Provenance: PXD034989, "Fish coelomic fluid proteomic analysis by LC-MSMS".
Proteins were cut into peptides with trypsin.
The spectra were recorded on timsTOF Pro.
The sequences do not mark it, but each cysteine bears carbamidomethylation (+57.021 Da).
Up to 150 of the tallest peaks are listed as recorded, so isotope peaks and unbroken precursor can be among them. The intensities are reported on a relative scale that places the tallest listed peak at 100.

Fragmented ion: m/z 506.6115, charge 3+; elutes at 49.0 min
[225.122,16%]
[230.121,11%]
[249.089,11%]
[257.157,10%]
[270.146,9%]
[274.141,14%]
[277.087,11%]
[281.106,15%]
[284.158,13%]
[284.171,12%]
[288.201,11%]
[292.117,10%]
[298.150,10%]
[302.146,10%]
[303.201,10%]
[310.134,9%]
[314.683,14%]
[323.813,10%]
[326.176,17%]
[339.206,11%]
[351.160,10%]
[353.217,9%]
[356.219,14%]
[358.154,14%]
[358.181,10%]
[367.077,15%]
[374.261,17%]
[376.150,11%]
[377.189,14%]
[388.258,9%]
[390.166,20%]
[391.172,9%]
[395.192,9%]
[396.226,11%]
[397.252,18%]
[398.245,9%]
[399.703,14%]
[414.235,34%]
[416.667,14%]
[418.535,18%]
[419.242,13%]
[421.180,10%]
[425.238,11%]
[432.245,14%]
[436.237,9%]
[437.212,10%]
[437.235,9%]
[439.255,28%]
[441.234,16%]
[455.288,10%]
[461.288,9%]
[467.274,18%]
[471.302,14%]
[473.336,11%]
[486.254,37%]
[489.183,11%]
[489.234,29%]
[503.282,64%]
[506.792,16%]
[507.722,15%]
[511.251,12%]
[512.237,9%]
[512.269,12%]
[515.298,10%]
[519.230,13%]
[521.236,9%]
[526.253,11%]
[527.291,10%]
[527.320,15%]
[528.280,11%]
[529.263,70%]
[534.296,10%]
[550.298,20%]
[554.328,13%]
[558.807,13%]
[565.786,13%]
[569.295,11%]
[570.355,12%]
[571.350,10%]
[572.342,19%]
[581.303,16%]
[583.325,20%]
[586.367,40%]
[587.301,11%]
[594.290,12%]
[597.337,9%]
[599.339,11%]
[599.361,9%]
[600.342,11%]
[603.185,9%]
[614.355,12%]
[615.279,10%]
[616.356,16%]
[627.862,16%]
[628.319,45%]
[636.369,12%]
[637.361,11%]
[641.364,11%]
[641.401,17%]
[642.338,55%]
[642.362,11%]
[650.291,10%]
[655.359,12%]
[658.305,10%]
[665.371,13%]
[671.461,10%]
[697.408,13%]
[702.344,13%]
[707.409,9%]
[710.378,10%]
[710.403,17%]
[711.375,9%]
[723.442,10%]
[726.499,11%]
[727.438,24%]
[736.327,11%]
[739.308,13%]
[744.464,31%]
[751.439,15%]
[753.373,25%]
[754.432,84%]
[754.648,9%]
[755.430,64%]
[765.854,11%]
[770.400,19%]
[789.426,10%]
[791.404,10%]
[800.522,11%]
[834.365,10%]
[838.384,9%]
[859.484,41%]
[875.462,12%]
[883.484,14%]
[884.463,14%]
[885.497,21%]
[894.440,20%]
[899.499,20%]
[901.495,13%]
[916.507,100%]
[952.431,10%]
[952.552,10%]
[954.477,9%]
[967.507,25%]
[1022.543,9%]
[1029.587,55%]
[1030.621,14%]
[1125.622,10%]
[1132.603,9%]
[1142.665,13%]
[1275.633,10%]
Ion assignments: y2-H2O (257.157), b3 (376.150), y3 (388.258), int(M[+15.9949]EL) (390.166), int(M[+15.9949]EL) M+1 (391.172), int(LGDK) (414.235), b4-CH4SO (425.238), y4-NH3 (486.254), b4 (489.234), y4 (503.282), y9++ (515.298), b10++ (565.786), y5-NH3 (599.339), y5 (616.356), y11-NH3++ (627.862), y11++ (636.369), y6-NH3 (727.438), y6 (744.464), y7 (859.484), b8-H2O (884.463), y8-NH3 (899.499), y8 (916.507), y9 (1029.587), y10-NH3 (1125.622), y10 (1142.665)
Proposed peptides:
1. VM[+15.9949]ELLGDKIDLQK	firm
Modifications: oxidation on M2
Monoisotopic mass: 1516.8171 Da
Precursor error: -2.9 ppm
Share of listed intensity explained: 25%
Bond coverage: 9 of 12
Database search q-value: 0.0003
Protein match: Apolipoprotein M (LOC106571128, A0A1S3M8M8)
Residues: 194-206
Precursor neutral mass: 1516.813 Da